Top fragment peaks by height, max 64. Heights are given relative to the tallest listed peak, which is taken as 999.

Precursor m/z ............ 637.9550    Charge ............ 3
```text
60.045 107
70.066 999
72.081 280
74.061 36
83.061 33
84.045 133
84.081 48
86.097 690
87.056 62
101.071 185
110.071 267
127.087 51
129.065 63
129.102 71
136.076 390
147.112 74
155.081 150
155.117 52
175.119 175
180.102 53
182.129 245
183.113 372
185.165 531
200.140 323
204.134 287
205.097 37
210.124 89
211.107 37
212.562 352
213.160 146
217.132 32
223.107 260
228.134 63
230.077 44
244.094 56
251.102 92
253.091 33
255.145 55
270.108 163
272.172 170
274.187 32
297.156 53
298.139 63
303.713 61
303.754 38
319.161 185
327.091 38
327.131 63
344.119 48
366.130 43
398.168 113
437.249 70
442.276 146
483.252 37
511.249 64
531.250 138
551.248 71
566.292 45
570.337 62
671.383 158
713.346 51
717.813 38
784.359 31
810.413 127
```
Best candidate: QVSYDQEDHPFEYVR, high
Modified residues: none
Elemental formula: C85H118N22O29
Theoretical neutral mass: 1910.8435 Da
Mass error: -0.2 ppm
Intensity explained: 39%
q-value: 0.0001
Source protein: GntR family (MngR) (FTRO_0060680, A0A3F3H4G2)
Residues: 204-218
Precursor neutral mass: 1910.843 Da
Assigned peaks:
60.05 S immonium
70.07 P immonium
72.08 V immonium
84.05 E-H2O immonium
101.07 a1
110.07 H immonium
136.08 Y immonium
175.12 y1
200.14 a2
210.12 b2-H2O
211.11 b2-NH3
228.13 b2
274.19 y2
297.16 b3-H2O
298.14 b3-NH3
366.13 SYD internal
437.25 y3
566.29 y4
717.81 y11 2+
810.41 y6

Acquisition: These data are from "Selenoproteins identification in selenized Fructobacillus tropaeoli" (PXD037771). Species: Fructobacillus tropaeoli. Sample conditions: strain: CRL 2034; material: cell-free extract; medium: MRSf; time: 24 h growth; extract: size-exclusion chromatography selenium peak fraction, trypsin digest. The protease here was trypsin. How were the spectra acquired? On Q Exactive HF, using HCD.